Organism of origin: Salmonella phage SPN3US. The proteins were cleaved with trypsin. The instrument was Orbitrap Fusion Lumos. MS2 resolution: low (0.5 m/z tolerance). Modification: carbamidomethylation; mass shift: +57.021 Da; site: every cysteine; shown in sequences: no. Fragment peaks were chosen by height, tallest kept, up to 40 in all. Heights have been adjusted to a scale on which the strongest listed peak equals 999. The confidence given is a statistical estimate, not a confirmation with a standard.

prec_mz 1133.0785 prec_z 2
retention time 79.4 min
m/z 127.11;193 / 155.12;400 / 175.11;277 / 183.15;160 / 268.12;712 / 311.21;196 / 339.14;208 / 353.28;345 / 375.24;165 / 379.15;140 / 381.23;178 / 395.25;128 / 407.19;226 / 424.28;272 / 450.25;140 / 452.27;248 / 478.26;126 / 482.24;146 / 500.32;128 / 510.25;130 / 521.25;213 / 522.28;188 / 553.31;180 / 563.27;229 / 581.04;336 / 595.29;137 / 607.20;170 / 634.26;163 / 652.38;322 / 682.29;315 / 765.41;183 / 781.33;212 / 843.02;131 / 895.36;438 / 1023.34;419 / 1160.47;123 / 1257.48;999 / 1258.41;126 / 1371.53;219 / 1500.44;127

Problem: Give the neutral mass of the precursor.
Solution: The expression (m/z − 1.00728) × 2 evaluates to 2264.142 Da.

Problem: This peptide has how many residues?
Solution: The peptide is 20 residues long.

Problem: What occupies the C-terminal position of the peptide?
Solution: R, that is, arginine.

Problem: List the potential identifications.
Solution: GPLLAEALENPHQNVCFSLR (99%)

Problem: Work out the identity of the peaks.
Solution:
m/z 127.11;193 a2 / 155.12;400 b2 / 175.11;277 y1 / 183.15;160 ? / 268.12;712 b3 / 311.21;196 ? / 339.14;208 ? / 353.28;345 a4 / 375.24;165 y3 / 379.15;140 ? / 381.23;178 b4 / 395.25;128 ? / 407.19;226 ? / 424.28;272 a5 / 450.25;140 ? / 452.27;248 b5 / 478.26;126 ? / 482.24;146 ? / 500.32;128 ? / 510.25;130 ? / 521.25;213 ? / 522.28;188 y4 / 553.31;180 a6 / 563.27;229 b6-H2O / 581.04;336 ? / 595.29;137 ? / 607.20;170 ? / 634.26;163 b7-H2O / 652.38;322 b7 / 682.29;315 y5 / 765.41;183 b8 / 781.33;212 y6 / 843.02;131 y14++ / 895.36;438 y7 / 1023.34;419 y8 / 1160.47;123 y9 / 1257.48;999 y10 / 1258.41;126 y10 isotope / 1371.53;219 y11 / 1500.44;127 ?